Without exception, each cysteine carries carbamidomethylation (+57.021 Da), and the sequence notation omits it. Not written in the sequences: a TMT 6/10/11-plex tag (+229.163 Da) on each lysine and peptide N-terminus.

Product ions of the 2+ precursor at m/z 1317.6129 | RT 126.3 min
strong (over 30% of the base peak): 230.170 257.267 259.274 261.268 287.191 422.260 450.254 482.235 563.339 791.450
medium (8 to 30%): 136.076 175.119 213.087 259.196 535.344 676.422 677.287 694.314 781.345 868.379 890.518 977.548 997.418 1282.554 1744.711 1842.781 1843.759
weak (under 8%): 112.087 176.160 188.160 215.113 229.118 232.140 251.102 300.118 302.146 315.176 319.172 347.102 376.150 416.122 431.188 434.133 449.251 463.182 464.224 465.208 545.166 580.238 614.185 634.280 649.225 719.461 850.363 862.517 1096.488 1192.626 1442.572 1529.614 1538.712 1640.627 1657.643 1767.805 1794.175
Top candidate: GYILDVSQSCGEVESSPDYSGR, probability 0.99
Chemical formula: C108[13C]4H173N28[15N]O42S
Error: -0.2 ppm
Matched intensity: 74%
Backbone bonds with an ion: 19 of 21
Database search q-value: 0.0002
Source protein: ZP domain-containing protein (MGAL_10B089244, A0A8B6GJD2)
Protein positions: 34-55
Protein's organism: Mytilus galloprovincialis
Order not fixed by the main ion series: G11-E12, P17-D18
Ion assignments: 112.087 = imm. R-NH3, 136.076 = imm. Y, 175.119 = y1, 213.087 = internal PD, 215.113 = y2-NH3, 229.118 = internal LD, 230.170 = whole tag, 232.140 = y2, 251.102 = internal YS, 259.196 = a1, 287.191 = b1, 300.118 = internal SPD, 302.146 = y3-NH3, 319.172 = y3, 347.102 = internal CGE, 376.150 = internal PDY, 422.260 = a2, 434.133 = internal SCGE, 450.254 = b2, 463.182 = internal SPDY, 464.224 = y4-H2O, 465.208 = y4-NH3, 482.235 = y4, 535.344 = a3, 563.339 = b3, 580.238 = y5-NH3, 676.422 = b4, 677.287 = y6-NH3, 694.314 = y6, 781.345 = y7, 791.450 = b5, 850.363 = y8-H2O, 862.517 = a6, 868.379 = y8, 890.518 = b6, 977.548 = b7, 997.418 = y9, 1096.488 = y10, 1282.554 = y12, 1442.572 = y13, 1529.614 = y14, 1744.711 = y16, 1843.759 = y17

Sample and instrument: The sample was obtained from Mytilus galloprovincialis. The sample: material: oocytes; multiplexed conditions: seawater control, DMSO 1.5 M, ethylene glycol 1.5 M, each cryoprotectant with flash freezing or monitored slow freezing; fraction: 3. Proteolytic enzyme: trypsin. Acquisition was done on LTQ Orbitrap Elite.